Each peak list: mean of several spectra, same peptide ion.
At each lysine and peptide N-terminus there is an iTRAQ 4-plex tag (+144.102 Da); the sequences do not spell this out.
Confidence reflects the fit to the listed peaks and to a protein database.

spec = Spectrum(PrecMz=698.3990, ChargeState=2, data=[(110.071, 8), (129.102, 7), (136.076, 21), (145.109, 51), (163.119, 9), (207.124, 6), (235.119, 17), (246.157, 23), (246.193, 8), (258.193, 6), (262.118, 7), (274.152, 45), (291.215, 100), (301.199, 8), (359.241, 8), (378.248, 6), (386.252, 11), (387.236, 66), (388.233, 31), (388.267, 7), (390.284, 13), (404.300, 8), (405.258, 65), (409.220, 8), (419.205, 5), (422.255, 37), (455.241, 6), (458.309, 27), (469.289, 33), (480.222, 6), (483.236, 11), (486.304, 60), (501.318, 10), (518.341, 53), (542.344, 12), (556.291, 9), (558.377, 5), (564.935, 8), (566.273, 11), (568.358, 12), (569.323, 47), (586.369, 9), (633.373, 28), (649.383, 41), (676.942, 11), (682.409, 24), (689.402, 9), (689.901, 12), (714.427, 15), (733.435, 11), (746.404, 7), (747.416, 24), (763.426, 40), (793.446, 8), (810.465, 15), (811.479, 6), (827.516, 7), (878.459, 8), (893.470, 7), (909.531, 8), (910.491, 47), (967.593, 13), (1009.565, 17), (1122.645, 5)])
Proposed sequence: EIVFNMLNK
Confidence in the match: almost certain
Modified residues: only the fixed ones | Theoretical neutral mass: 1394.7835 Da | Matched intensity: 61% | Bond coverage: 8 of 8 | Order not fixed by the main ion series: none
Peak labels:
| m/z | ion |
|---|---|
| 145.109 | intact tag |
| 246.157 | a1 |
| 262.118 | internal FN |
| 274.152 | b1 |
| 291.215 | y1 |
| 359.241 | a2 |
| 387.236 | b2 |
| 388.233 | y2-NH3 |
| 405.258 | y2 |
| 458.309 | a3 |
| 486.304 | b3 |
| 501.318 | y3-NH3 |
| 518.341 | y3 |
| 633.373 | b4 |
| 649.383 | y4 |
| 746.404 | y5-NH3 |
| 747.416 | b5 |
| 763.426 | y5 |
| 878.459 | b6 |
| 893.470 | y6-NH3 |
| 910.491 | y6 |
| 1009.565 | y7 |
| 1122.645 | y8 |

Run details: Organism of origin: Plasmodium falciparum. Tandem mass spectra were obtained by HCD.